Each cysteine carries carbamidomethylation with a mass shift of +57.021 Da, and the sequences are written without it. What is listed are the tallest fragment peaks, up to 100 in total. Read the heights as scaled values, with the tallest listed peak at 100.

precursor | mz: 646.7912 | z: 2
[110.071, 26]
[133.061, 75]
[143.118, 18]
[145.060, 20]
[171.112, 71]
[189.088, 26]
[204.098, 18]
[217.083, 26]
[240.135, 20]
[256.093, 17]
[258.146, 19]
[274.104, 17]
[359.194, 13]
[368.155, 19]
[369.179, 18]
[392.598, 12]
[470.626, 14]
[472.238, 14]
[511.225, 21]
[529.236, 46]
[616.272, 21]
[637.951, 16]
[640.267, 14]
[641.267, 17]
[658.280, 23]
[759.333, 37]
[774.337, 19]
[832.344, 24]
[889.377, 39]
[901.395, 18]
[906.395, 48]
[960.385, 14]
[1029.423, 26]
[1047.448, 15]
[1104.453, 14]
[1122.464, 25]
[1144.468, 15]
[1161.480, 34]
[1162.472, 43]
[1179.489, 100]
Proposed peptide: IGSEFTEHTSAN
Certainty: 0.99
Molecular formula: C54H81N15O22
Calculated mass: 1291.5681 Da
Bond coverage: 10 of 11
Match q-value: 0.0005
Measured neutral mass: 1291.568 Da
Fragment assignments:
110.07 → H immonium
133.06 → y1
143.12 → a2
145.06 → internal GS
171.11 → b2
189.09 → internal TS
204.10 → y2
217.08 → internal SE
240.14 → b3-H2O
258.15 → b3
274.10 → y3-NH3
368.16 → internal TEH
369.18 → b4-H2O
511.23 → y5-H2O
529.24 → y5
640.27 → y6-H2O
658.28 → y6
759.33 → y7
889.38 → y8-NH3
901.40 → b8
906.40 → y8
1104.45 → y10-H2O
1122.46 → y10
1161.48 → y11-H2O
1162.47 → y11-NH3
1179.49 → y11

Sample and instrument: This sample is of Saccharomyces cerevisiae origin. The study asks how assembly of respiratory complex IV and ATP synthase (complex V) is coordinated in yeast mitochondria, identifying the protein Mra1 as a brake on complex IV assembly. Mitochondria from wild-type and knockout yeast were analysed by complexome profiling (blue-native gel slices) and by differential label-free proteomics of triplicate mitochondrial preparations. Sample conditions: material: mitochondria. The peptides come from proteins digested with trypsin. The mass spectrometer was Orbitrap Exploris 480.